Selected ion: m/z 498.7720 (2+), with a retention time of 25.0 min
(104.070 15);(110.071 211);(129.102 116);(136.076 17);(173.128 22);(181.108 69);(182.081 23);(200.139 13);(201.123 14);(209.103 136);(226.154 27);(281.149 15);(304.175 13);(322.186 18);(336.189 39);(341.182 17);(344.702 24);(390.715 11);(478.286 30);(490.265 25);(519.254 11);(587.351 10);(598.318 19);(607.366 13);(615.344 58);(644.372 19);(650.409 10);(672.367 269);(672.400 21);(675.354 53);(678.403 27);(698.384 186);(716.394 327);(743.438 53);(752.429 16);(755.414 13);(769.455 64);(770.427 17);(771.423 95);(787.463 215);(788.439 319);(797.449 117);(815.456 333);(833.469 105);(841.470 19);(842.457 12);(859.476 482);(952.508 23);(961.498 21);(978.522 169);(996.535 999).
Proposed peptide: HAIRHTVY
Estimated confidence: 99%
Mods: none
Explained intensity: 76%
Observed mass: 995.529 Da
Stretches of unproven order: none
Fragment matches:
* 110.071 = Imm-H
* 136.076 = Imm-Y
* 173.128 = TV-CO internal
* 181.108 = a2
* 182.081 = y1
* 201.123 = TV internal
* 209.103 = b2
* 281.149 = y2
* 304.175 = b3-H2O
* 322.186 = b3
* 478.286 = b4
* 519.254 = y4
* 587.351 = a5
* 598.318 = b5-NH3
* 615.344 = b5
* 675.354 = y5
* 698.384 = b6-H2O
* 716.394 = b6
* 770.427 = y6-H2O
* 787.463 = a7
* 788.439 = y6
* 797.449 = b7-H2O
* 815.456 = b7
* 841.470 = y7-H2O
* 842.457 = y7-NH3
* 859.476 = y7
* 996.535 = parent

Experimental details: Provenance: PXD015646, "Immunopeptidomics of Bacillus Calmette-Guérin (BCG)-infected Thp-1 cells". Conditions of this sample: organism: Homo sapiens infected with Mycobacterium bovis BCG; strain: THP-1; material: macrophage-like cells (PMA-differentiated); treatment: infection with BCG-GFP; extract: HLA class I-bound peptides (W6/32 immunoprecipitation); fraction: pooled odd HPLC fractions. Digestion: none; peptides measured without protease treatment. Acquisition was done on Orbitrap Fusion Lumos.